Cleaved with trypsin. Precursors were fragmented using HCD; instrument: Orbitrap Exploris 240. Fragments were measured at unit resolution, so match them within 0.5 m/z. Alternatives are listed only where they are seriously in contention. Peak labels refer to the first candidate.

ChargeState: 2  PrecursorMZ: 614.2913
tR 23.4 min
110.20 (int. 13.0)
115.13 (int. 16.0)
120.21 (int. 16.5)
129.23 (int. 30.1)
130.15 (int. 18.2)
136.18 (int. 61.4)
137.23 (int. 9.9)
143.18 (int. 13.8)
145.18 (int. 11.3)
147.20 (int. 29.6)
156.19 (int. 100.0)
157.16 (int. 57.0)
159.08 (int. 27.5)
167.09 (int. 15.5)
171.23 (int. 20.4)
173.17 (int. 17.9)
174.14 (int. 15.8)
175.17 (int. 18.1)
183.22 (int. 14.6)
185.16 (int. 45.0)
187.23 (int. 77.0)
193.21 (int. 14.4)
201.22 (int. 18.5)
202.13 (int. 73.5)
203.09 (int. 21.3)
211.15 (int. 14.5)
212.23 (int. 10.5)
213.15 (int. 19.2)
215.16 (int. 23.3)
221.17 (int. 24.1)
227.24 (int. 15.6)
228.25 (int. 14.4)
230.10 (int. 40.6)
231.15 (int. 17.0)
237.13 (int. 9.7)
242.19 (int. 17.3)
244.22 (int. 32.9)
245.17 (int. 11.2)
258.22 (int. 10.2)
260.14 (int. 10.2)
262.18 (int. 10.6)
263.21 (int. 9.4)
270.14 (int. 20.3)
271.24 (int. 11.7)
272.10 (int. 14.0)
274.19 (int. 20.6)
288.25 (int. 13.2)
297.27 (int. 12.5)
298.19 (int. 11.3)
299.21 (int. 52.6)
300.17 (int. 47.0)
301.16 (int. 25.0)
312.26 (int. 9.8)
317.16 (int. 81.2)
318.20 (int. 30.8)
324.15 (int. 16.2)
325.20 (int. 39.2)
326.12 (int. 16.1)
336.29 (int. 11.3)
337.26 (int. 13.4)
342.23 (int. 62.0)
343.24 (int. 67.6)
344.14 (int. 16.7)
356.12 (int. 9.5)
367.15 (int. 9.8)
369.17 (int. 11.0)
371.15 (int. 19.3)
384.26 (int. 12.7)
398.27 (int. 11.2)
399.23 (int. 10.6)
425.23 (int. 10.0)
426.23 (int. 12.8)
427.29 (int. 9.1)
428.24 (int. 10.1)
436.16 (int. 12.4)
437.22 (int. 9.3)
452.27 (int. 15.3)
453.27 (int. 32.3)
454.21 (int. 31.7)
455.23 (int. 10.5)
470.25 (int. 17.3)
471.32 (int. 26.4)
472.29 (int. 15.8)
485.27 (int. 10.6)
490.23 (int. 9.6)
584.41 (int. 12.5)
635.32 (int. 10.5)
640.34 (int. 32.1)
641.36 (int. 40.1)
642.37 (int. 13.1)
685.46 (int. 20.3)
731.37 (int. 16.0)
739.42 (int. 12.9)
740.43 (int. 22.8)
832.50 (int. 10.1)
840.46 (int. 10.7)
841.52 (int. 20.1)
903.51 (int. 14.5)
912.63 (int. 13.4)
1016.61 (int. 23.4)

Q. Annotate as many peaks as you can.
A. 156.19 (y1 +H), 342.23 (y2 +W), 470.25 (y3 +Q), 640.34 (y5 +GL), 739.42 (y6 +V), 840.46 (y7 +T), 202.13 (b2 +SN), 317.16 (b3 +D), 324.15 (y2-H2O), 452.27 (y3-H2O), 453.27 (y3-NH3), 185.16 (b2-NH3), 299.21 (b3-H2O), 371.15 (b4-NH3), 740.43 (b8-H2O), 110.20 (immonium H), 159.08 (immonium W)

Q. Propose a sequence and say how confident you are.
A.
1) SNDATVGLQWH | confident

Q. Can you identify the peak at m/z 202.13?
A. It is b2 at m/z 202.13: the first 2 residues (SN), charge 1+.

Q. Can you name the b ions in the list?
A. b2 and b3.

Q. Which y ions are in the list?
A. y1, y2, y3, y5, y6 and y7.